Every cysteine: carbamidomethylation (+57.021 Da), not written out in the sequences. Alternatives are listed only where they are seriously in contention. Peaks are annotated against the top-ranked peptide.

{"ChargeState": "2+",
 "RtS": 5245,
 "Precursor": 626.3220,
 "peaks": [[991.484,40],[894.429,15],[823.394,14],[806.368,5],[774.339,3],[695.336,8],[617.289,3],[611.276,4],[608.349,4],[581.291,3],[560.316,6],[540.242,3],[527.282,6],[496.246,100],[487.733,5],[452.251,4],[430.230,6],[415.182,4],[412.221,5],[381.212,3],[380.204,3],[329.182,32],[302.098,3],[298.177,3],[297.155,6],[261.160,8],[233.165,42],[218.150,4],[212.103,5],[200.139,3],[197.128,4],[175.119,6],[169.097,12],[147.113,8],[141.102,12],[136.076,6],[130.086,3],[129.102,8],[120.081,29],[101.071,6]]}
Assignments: 147.113 y(1) +K, 218.150 y(2) +A, 381.212 y(3) +Y, 452.251 y(4) +A, 581.291 y(5) +E, 695.336 y(6) +N, 823.394 y(7) +Q, 894.429 y(8) +A, 991.484 y(9) +P, 496.246 y(9)(2+), 261.160 b(2) +FI, 129.102 y(1)-H2O, 130.086 y(1)-NH3, 200.139 y(2)-H2O, 806.368 y(7)-NH3, 487.733 y(9)-NH3(2+), 233.165 a(2), 141.102 internal PA-CO, 169.097 internal PA, 297.155 internal PAQ, 540.242 internal PAQNE, 611.276 internal PAQNEA, 101.071 Q immonium, 120.081 F immonium, 136.076 Y immonium
Ranked matches:
- FIPAQNEAYAK (almost certain)
Modified residues: none
Chemical formula: C58H86N14O17
Precursor error: -0.1 ppm
Intensity explained: 79%
Bonds covered: 9 of 10
Neutral mass: 1250.629 Da

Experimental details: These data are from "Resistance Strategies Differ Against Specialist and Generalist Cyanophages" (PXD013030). Conditions of this sample: organism: Synechococcus; treatment: cyanophage infection. The digesting enzyme was trypsin. MS/MS on Q Exactive, fragmentation by HCD.